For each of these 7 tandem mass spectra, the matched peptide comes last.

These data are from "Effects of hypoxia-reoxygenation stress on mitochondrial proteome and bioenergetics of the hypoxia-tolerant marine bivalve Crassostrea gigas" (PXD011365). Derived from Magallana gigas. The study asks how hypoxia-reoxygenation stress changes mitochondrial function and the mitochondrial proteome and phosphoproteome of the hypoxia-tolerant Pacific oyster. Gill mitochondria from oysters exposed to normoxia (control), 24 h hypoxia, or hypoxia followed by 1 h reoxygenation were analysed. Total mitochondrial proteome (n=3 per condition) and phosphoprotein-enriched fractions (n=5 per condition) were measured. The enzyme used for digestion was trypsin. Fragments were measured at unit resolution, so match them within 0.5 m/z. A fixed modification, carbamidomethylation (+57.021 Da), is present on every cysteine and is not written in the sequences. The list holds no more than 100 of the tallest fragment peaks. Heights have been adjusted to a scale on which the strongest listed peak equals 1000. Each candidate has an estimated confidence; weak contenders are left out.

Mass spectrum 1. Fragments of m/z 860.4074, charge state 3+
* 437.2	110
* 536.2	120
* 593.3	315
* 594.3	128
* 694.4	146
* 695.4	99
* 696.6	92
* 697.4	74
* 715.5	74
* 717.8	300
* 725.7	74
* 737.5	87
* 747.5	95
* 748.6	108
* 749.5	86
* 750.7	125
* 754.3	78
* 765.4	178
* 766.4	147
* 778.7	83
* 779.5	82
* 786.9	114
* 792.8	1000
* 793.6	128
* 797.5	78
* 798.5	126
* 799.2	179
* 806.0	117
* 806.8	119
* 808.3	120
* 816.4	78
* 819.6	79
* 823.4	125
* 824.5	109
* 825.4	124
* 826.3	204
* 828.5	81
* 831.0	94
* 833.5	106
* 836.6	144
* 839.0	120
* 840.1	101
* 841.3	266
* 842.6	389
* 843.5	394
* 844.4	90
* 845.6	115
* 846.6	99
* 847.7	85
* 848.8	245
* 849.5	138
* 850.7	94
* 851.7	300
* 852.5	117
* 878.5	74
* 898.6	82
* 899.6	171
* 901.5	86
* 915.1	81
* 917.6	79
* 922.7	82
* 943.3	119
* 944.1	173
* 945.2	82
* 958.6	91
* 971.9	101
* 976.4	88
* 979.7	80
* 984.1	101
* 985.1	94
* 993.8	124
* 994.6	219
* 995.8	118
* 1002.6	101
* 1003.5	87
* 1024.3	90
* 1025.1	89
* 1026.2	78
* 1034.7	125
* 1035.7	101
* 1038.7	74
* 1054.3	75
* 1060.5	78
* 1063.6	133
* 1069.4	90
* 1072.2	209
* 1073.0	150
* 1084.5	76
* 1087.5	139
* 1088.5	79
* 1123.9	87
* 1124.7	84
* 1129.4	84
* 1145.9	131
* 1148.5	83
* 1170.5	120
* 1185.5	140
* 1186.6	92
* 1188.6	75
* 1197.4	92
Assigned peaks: y3 = 437.2, y4 = 536.2, y5 = 593.3, y5 M+1 = 594.3, y6 = 694.4, b15-H2O^2+ = 717.8, y13^2+ = 748.6, y7 = 765.4, b17-H2O^2+ = 842.6, b17^2+ = 851.7, y8 = 878.5, y20-H2O^2+ = 1060.5, b22^2+ = 1072.2, b12 = 1084.5, y22^2+ = 1148.5, y11 = 1185.5, y11 M+1 = 1186.6, y23^2+ = 1197.4
Hits:
1. SVPGTDSSQPGAYFGYSLATGVFDR (good)
Modified residues: none; Monoisotopic mass: 2578.1976 Da; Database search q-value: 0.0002

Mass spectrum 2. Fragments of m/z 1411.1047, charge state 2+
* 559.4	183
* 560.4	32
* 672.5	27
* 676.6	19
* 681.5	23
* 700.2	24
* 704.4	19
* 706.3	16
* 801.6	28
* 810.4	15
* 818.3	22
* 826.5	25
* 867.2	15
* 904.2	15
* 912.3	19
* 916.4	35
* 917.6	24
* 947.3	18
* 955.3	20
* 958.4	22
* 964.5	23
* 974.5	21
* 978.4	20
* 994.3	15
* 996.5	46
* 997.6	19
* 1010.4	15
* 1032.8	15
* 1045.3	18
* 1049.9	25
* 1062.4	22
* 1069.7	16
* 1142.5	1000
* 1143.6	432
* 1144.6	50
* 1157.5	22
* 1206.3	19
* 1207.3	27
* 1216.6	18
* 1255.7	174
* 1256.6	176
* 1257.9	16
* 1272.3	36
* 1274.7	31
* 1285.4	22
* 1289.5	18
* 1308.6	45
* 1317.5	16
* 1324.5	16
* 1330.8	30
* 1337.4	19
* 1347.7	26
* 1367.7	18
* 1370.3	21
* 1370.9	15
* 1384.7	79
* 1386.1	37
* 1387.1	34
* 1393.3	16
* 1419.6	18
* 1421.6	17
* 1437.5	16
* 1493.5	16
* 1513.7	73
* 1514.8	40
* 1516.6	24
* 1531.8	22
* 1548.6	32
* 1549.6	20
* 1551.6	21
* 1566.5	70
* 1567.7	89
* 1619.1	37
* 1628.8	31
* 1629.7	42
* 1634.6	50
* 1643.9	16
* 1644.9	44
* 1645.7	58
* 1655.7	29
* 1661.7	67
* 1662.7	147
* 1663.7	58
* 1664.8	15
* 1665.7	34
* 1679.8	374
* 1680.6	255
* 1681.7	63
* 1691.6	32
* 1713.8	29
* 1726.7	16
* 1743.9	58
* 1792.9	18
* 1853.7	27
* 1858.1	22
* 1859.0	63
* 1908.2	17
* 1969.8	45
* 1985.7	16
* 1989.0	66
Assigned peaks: y4 = 559.4, y4 M+1 = 560.4, y5 = 672.5, y6 = 801.6, b6-NH3 = 818.3, y7 = 916.4, b7 = 964.5, y9 = 1142.5, y9 M+1 = 1143.6, y10 = 1255.7, b10 = 1308.6, y11 = 1384.7, y12 = 1513.7, y12 M+1 = 1514.8, b12-H2O = 1548.6, b12 = 1566.5, y13 = 1628.8, b13-H2O = 1661.7, b13-NH3 = 1662.7, b13-NH3 M+1 = 1663.7, b13 = 1679.8, b13 M+1 = 1680.6, y14 = 1743.9, y16-NH3 = 1969.8
Hits:
1. LYDQWEENDDEELPEDELPEWK (firm)
Modified residues: none; Monoisotopic mass: 2820.1926 Da; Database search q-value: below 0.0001

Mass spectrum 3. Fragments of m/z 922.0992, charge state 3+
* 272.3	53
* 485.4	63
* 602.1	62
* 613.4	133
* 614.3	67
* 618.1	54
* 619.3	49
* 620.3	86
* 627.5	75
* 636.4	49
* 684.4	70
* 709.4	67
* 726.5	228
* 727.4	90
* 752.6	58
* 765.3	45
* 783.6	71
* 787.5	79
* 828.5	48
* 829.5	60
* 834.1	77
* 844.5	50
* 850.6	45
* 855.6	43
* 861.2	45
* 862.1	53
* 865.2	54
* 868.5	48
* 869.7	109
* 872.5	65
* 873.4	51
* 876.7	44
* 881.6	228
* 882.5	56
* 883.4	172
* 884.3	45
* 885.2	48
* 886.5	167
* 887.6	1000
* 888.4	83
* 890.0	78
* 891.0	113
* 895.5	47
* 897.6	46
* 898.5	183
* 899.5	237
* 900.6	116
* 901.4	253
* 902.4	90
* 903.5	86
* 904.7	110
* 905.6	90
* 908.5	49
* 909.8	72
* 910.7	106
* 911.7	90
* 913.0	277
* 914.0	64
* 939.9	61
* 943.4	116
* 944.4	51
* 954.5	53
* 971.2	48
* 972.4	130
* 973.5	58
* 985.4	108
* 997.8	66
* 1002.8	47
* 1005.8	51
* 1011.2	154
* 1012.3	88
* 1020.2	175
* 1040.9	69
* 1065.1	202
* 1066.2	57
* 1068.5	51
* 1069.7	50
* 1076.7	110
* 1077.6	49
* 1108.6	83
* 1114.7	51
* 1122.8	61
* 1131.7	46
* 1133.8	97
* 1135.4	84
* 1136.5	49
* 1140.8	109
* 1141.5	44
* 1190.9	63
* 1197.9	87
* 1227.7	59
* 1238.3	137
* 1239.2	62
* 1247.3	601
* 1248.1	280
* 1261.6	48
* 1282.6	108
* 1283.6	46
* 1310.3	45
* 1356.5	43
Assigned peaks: y2 = 272.3, y4 = 485.4, y5 = 613.4, b6 = 636.4, y6 = 726.5, y6 M+1 = 727.4, b9-H2O = 887.6, b19^2+ = 1020.2, y19^2+ = 1065.1, b20^2+ = 1076.7, y20^2+ = 1108.6, b21^2+ = 1140.8, b22^2+ = 1197.9, y11 = 1227.7, b23-H2O^2+ = 1238.3, b23^2+ = 1247.3, y12 = 1356.5
Hits:
1. VHNPTSPGDFDLQEDDDGVLQNVPR (firm)
Modified residues: none; Monoisotopic mass: 2763.2736 Da; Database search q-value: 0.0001

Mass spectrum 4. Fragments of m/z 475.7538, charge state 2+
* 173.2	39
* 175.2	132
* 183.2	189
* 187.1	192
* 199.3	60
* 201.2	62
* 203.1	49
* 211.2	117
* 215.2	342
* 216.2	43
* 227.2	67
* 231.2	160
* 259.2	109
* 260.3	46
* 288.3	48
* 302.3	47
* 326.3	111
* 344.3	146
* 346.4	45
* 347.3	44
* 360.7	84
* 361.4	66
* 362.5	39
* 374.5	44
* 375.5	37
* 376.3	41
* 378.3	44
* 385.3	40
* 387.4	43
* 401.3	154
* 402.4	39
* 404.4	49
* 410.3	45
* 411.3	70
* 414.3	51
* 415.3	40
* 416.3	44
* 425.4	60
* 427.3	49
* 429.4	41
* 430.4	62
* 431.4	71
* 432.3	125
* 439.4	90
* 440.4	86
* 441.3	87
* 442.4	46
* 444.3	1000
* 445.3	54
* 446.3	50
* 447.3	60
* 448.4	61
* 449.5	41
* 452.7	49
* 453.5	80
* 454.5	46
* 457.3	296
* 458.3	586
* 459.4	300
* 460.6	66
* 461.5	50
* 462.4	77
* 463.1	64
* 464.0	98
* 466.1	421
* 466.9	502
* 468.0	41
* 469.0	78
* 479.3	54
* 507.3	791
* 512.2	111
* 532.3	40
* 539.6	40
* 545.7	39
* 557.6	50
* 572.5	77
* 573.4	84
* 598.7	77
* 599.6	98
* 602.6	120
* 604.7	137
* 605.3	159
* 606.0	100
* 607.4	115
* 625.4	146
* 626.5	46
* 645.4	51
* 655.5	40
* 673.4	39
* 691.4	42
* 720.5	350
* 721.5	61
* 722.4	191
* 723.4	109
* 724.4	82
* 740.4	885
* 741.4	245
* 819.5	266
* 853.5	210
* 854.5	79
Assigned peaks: a2 = 203.1, b2 = 231.2, y2 = 260.3, b3-H2O = 326.3, b3 = 344.3, y4-NH3 = 427.3, y4 = 444.3, y4 M+1 = 445.3, precursor-H2O^2+ = 466.9, b4 = 507.3, y5 = 607.4, b6 = 691.4, y6 = 720.5, y6 M+1 = 721.5, b7 = 819.5
Hits:
1. VMLYPSQI (good)
Modified residues: none; Monoisotopic mass: 949.4943 Da; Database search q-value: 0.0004

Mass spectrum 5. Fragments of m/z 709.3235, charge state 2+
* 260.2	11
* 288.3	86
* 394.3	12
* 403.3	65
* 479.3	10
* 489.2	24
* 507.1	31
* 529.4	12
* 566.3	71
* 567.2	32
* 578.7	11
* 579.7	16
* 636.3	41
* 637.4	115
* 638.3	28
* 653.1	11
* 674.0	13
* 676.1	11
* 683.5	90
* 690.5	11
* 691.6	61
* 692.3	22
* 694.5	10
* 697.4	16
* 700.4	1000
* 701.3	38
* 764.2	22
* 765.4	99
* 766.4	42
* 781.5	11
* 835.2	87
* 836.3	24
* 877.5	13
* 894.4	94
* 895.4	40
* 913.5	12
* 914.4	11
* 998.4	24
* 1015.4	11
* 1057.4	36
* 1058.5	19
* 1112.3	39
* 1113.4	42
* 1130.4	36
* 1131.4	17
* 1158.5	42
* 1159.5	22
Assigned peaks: y2 = 288.3, y3 = 403.3, b4-NH3 = 507.1, y4 = 566.3, y4 M+1 = 567.2, y5 = 637.4, y5 M+1 = 638.3, precursor-H2O^2+ = 700.4, b6-NH3 = 764.2, y6 = 765.4, y6 M+1 = 766.4, b7-NH3 = 835.2, b7-NH3 M+1 = 836.3, y7 = 894.4, y7 M+1 = 895.4, b8-NH3 = 998.4, b8 = 1015.4, y8 = 1057.4, y8 M+1 = 1058.5, b9-H2O = 1112.3, b9-NH3 = 1113.4, b9 = 1130.4, b9 M+1 = 1131.4, y9 = 1158.5, y9 M+1 = 1159.5
Hits:
1. QMTYEQAYDIR (firm)
Modified residues: none; Monoisotopic mass: 1416.6344 Da; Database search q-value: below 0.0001

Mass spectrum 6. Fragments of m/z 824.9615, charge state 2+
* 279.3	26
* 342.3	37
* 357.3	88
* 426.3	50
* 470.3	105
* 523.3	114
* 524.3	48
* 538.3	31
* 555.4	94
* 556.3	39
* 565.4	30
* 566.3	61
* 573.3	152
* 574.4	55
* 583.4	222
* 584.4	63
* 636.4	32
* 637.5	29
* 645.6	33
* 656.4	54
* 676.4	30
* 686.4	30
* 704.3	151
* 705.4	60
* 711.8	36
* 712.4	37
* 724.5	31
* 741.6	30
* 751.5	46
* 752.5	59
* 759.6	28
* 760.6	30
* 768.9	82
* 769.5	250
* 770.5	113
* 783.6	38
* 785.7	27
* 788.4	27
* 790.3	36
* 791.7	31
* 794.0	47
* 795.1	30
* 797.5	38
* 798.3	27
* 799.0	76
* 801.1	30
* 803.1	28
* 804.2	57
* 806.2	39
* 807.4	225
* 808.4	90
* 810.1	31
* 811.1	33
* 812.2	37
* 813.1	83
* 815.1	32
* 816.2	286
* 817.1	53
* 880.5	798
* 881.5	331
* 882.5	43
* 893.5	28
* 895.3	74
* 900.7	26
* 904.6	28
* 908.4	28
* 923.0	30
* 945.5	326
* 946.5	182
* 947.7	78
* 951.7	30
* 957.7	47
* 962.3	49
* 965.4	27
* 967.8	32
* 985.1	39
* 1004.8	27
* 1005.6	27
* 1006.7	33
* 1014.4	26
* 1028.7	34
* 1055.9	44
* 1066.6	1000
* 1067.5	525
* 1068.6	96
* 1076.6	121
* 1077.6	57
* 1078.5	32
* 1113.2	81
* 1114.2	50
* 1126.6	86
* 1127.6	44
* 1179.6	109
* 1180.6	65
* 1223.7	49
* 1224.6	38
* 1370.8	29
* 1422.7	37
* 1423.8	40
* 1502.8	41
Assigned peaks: b3 = 342.3, b4 = 470.3, y5 = 523.3, y5 M+1 = 524.3, a5 = 555.4, b5-H2O = 565.4, b5-NH3 = 566.3, b5 = 583.4, b5 M+1 = 584.4, y6 = 636.4, b6-H2O = 751.5, b6-NH3 = 752.5, y13^2+ = 768.9, b6 = 769.5, b6 M+1 = 770.5, precursor-H2O^2+ = 816.2, y8 = 880.5, y8 M+1 = 881.5, y9 = 1066.6, y9 M+1 = 1067.5, b9 = 1126.6, b9 M+1 = 1127.6, y10 = 1179.6, y10 M+1 = 1180.6, b11-NH3 = 1223.7, b11-NH3 M+1 = 1224.6, y12 = 1422.7, y12 M+1 = 1423.8, b13 = 1502.8
Hits:
1. ILDQIWPFIGGYVK (firm)
Modified residues: none; Monoisotopic mass: 1647.9025 Da; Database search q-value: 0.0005

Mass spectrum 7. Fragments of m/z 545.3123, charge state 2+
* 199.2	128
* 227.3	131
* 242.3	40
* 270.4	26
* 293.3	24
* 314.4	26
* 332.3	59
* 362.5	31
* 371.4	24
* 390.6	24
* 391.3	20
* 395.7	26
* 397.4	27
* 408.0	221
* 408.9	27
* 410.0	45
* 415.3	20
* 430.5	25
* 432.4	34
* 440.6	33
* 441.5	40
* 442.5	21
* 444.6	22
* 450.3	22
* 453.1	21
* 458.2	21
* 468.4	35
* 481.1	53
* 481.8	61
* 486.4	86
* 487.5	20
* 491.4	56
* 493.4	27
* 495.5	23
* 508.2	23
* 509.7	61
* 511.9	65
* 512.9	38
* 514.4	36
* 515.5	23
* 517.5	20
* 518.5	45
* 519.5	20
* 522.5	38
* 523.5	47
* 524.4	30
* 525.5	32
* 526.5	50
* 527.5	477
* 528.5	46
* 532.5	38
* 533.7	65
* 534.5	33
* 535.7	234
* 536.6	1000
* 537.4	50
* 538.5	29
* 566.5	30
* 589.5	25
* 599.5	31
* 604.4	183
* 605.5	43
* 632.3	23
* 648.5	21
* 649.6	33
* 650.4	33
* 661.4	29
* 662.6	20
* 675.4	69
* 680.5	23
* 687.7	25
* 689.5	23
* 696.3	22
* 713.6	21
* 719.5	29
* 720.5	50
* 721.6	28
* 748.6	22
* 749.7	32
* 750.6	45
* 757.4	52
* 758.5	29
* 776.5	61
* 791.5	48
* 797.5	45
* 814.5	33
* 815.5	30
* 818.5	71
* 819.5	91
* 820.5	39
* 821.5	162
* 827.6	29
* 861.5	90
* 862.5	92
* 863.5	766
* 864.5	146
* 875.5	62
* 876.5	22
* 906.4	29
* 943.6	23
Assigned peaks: a2 = 199.2, b2 = 227.3, b4-H2O = 397.4, b4 = 415.3, b5 = 486.4, b5 M+1 = 487.5, y5 = 491.4, precursor-H2O^2+ = 536.6, b6 = 599.5, y6 = 604.4, y6 M+1 = 605.5, y7 = 675.4, y8 = 776.5, y9 = 863.5, y9 M+1 = 864.5, b10 = 943.6
Hits:
1. LISTAIESGAK (firm)
Modified residues: none; Monoisotopic mass: 1088.6077 Da; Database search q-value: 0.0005